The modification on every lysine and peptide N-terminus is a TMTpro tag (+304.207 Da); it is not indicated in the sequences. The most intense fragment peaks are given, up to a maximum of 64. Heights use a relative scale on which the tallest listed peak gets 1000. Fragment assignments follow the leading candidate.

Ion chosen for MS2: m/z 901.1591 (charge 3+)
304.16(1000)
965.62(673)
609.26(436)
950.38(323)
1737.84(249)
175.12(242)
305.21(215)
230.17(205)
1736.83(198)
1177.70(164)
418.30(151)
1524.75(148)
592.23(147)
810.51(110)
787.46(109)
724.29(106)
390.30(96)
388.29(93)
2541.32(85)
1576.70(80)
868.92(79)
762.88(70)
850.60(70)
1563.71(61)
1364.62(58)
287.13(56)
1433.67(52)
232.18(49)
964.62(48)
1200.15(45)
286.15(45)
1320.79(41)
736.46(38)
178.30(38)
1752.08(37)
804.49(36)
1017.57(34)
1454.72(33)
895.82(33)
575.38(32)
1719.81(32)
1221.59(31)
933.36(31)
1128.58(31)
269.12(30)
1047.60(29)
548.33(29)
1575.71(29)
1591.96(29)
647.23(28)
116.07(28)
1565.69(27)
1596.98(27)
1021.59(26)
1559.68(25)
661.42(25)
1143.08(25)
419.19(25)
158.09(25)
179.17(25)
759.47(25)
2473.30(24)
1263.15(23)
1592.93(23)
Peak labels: y1 +R (175.12), y2 +E (304.16), y3 +D (419.19), y4 +W[+3.9949] (609.26), y5 +D (724.29), y7 +PE (950.38), y10 +AAK (1524.75), y10++ (762.88), y12 +PD (1736.83), y12++ (868.92), b1 +I (418.30), b2 +K (850.60), b3 +D (965.62), b5 +PD (1177.70), b8 +AAK (1752.08), y1-NH3 (158.09), y2-H2O (286.15), y2-NH3 (287.13), y4-NH3 (592.23), y7-NH3 (933.36), y12-NH3 (1719.81), a1 (390.30), KD internal (548.33), AAK internal (575.38), PEDW[+3.9949]D internal (647.23), PDAAK internal (787.46), whole tag (305.21), y12 13C (1737.84)
Peptide call: IKDPDAAKPEDW[+3.9949]DER (highly likely, 90%)
Mods: oxidation to kynurenine on W12
Elemental formula: C100[13C]21H192N24[15N]6O38
Monoisotopic mass: 2700.4540 Da
Error: +0.5 ppm
Source protein: Calreticulin (Calr, P14211)
Organism: Mus musculus
Measured neutral mass: 2700.455 Da
Order not shown by the fragments: P4-D5, A6-K8, P9-E10

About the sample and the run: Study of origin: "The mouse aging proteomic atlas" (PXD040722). The sample analysed here came from Mus musculus. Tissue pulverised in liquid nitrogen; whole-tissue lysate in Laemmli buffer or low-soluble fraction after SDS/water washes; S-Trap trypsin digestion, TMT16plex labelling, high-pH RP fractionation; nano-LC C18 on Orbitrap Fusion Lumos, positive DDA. Sample conditions: strain: C57BL/6J; genotype: wild type; mixed in run: ages 6, 15, 24 and 30 months. Protease: trypsin. Instrument = Orbitrap Fusion Lumos.